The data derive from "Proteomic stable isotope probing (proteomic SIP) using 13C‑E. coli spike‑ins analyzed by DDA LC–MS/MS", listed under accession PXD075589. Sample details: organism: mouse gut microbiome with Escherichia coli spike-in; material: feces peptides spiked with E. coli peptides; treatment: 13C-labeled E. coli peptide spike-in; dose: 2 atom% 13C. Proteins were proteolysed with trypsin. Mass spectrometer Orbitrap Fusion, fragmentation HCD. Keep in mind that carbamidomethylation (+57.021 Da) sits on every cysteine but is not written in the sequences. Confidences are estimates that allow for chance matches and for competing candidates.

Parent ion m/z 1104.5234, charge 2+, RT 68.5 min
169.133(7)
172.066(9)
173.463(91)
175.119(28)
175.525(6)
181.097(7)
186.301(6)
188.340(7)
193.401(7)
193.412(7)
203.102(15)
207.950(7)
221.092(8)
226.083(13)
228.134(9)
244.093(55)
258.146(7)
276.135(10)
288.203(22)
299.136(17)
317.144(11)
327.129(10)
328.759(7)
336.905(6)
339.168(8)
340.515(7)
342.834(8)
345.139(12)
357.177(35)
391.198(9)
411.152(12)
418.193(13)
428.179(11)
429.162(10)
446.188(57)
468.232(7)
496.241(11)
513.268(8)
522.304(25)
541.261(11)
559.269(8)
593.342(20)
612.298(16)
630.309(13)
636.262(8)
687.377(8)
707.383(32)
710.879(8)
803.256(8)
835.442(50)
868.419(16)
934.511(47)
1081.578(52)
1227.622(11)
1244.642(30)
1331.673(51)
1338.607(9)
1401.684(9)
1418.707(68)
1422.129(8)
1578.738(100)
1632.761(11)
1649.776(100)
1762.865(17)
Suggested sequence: TTNELACSSYFVQNASFLR 99%
PTMs: only the fixed ones
Elemental formula: C96H146N26O32S
Calculated mass: 2207.0317 Da
Error: +0.2 ppm
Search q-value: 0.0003
Order not shown by the fragments: S16-F17
Matched peaks: 175.119 -> y1, 288.203 -> y2, 522.304 -> y4, 593.342 -> y5, 707.383 -> y6, 835.442 -> y7, 934.511 -> y8, 1081.578 -> y9, 1244.642 -> y10, 1331.673 -> y11, 1418.707 -> y12, 1578.738 -> y13, 1649.776 -> y14, 1762.865 -> y15, 203.102 -> b2, 317.144 -> b3, 446.188 -> b4, 559.269 -> b5, 630.309 -> b6, 1227.622 -> y10-NH3, 1401.684 -> y12-NH3, 1632.761 -> y14-NH3, 299.136 -> b3-H2O, 428.179 -> b4-H2O, 429.162 -> b4-NH3, 541.261 -> b5-H2O, 612.298 -> b6-H2O, 418.193 -> a4, 226.083 -> int NE-H2O, 228.134 -> int VQ, 244.093 -> int NE, 327.129 -> int TNE-H2O, 339.168 -> int NEL-H2O, 345.139 -> int TNE, 357.177 -> int NEL